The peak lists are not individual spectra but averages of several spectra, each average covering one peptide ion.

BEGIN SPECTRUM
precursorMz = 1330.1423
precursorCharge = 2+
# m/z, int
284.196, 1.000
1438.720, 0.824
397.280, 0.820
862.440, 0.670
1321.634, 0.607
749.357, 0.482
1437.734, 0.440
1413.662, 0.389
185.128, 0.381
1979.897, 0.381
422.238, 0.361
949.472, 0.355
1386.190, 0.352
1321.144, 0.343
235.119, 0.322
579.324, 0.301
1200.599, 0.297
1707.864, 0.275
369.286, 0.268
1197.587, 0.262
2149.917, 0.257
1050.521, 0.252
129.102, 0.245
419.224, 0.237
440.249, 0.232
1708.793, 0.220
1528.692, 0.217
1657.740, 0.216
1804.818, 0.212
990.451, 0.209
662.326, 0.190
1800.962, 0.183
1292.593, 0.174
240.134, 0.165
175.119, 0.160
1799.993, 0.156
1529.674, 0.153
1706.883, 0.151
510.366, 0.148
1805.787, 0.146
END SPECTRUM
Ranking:
#1 IAVLITDEFEDSEFTSPADEFRK 0.99
Modified residues: none
Chemical formula: C119H179N27O42
Backbone bonds with an ion: 12 of 22
From protein: Protein/nucleic acid deglycase 2 (yhbO, P45470)
Residues: 5-27
Taxon: Escherichia coli
Assignments:
| m/z | ion |
|---|---|
| 129.10 | y1-H2O |
| 185.13 | b2 |
| 284.20 | b3 |
| 369.29 | a4 |
| 397.28 | b4 |
| 510.37 | b5 |
| 579.32 | y4 |
| 862.44 | y7 |
| 949.47 | y8 |
| 1050.52 | y9 |
| 1197.59 | y10 |
| 1321.14 | prec-H2O^2 |
| 1321.63 | prec-NH3^2 |
| 1413.66 | y12 |
| 1528.69 | y13 |
| 1529.67 | y13 iso1 |
| 1657.74 | y14 |
| 2149.92 | y18 |

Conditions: The sample material stems from Escherichia coli. Dissociation method: HCD.